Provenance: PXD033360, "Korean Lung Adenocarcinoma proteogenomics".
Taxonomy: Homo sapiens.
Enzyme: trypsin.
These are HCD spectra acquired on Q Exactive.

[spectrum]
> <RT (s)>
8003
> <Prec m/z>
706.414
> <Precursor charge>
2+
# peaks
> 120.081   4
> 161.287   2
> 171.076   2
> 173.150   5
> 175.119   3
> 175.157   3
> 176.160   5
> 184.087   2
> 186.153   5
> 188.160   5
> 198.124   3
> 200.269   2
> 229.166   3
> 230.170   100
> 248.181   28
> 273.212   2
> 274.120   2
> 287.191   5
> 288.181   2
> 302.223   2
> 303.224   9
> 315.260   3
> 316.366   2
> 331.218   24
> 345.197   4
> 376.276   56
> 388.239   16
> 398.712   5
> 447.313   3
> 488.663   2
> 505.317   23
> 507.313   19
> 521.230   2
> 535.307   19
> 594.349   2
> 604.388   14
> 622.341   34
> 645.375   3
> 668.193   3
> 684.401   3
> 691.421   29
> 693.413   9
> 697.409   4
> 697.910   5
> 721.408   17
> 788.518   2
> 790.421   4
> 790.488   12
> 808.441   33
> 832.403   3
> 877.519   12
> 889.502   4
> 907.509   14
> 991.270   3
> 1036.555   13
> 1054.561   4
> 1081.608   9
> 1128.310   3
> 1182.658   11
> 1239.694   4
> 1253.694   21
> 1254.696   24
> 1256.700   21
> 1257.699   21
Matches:
- (+229.16)-TGFSVSVEK(+229.16) (confidence 99%)
Modified residues: a TMT 6/10/11-plex tag on the N-terminus and a TMT 6/10/11-plex tag on K9
Molecular formula: C58[13C]8H108N12[15N]2O19
Calculated mass: 1410.8124 Da
Matched intensity: 67%
Bond coverage: 8 of 8
Organism: Homo sapiens
Observed mass: 1410.813 Da
Order not shown by the fragments: none
Fragment annotation:
230.170  intact tag
376.276  y1+
622.341  b4+
808.441  b6+
691.421  y4+
331.218  b1+
505.317  y2+
507.313  a3+
535.307  b3+
721.408  b5+
388.239  b2+
907.509  b7+
604.388  y3+
1036.555  b8+
790.488  y5+
877.519  y6+
693.413  a5+
303.224  a1+
1081.608  y8+
697.910  precursor-H2O++ isotope
697.409  precursor-H2O++
889.502  b7-H2O+
120.081  immonium F
594.349  a4+